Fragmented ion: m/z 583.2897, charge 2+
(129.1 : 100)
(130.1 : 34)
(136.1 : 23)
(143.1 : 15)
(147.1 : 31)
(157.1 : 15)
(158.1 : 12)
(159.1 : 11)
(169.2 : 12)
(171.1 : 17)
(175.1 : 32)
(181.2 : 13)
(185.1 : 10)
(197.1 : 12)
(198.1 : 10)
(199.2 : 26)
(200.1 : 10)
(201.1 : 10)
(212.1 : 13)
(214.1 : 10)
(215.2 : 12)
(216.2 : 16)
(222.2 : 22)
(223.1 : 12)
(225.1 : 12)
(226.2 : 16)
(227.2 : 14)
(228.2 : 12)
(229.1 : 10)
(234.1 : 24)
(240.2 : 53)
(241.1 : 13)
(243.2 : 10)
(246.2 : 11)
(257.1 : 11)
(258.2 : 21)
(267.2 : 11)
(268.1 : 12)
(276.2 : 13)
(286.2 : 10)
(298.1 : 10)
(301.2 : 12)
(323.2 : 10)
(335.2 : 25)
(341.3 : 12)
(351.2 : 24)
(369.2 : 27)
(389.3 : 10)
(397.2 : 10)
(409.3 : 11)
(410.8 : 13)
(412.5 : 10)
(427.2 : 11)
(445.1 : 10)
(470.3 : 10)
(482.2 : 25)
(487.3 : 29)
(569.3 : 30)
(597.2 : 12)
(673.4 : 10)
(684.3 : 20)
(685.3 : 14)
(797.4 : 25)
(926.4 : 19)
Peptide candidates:
  [Ammonia-loss]-QKELDSFTSK, probability 99%
PTMs: ammonia loss on the N-terminus
Formula: C51H80N12O19
Bond coverage: 6 of 9
Source protein: Nesprin-1 (Syne1, Q6ZWR6)
Location: 2137-2146
Taxon: Mus musculus
Order not fixed by the main ion series: Q1-K2, L4-D5, S6-F7
Identified fragments: 129.1 = y1-H2O, 147.1 = y1, 212.1 = a2, 234.1 = y2, 240.2 = b2, 335.2 = y3, 351.2 = b3-H2O, 369.2 = b3, 482.2 = y4 or b4, 569.3 = y5, 597.2 = b5, 684.3 = y6 or b6, 797.4 = y7, 926.4 = y8

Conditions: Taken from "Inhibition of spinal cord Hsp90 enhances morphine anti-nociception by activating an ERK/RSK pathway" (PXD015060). Taxonomy: Mus musculus. Sample conditions: material: spinal cord lysate; extract: SDS-PAGE gel slice, in-gel trypsin digest. MS instrument: Orbitrap Fusion Lumos. Fragment tolerance: 0.5 m/z.